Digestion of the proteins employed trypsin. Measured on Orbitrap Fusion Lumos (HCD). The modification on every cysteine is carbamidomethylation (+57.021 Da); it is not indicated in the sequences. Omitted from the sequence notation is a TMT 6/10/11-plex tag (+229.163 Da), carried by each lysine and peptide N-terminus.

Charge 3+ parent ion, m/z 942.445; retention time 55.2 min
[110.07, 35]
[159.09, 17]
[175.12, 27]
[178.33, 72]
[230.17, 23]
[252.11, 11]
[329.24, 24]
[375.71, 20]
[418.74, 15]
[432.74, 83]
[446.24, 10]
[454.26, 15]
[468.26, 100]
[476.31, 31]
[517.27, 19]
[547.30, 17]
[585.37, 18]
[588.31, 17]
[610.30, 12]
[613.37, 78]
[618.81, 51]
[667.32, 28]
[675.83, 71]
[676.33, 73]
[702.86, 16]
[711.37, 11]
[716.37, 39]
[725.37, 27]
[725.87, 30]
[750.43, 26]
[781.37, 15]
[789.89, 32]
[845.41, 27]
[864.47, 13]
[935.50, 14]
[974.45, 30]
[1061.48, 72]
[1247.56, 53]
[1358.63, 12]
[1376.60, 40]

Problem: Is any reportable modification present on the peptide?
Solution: No modification to report.

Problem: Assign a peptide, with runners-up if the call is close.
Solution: VFHHNAWDNVEWSEEQAAAAER
Estimated confidence: 99%

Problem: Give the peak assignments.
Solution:
110.07 imm. H
159.09 imm. W
175.12 y1
230.17 tag ion
252.11 int(HN)
329.24 b1
375.71 b4++
432.74 b5++
446.24 y4
468.26 b6++
476.31 b2
517.27 y5
585.37 a3
588.31 y6
610.30 b8-NH3++
613.37 b3
618.81 b8++
667.32 b9-NH3++
675.83 b9++
676.33 b9++ isotope
716.37 y7
725.37 b10++
725.87 b10++ isotope
750.43 b4
781.37 b11-NH3++
789.89 b11++
845.41 y8
864.47 b5
935.50 b6
974.45 y9
1061.48 y10
1247.56 y11
1376.60 y12

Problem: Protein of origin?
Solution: tRNA N(3)-cytidine methyltransferase METTL2A (METTL2A, Q96IZ6), residues 31 to 52; number of other genes with the same peptide: 1.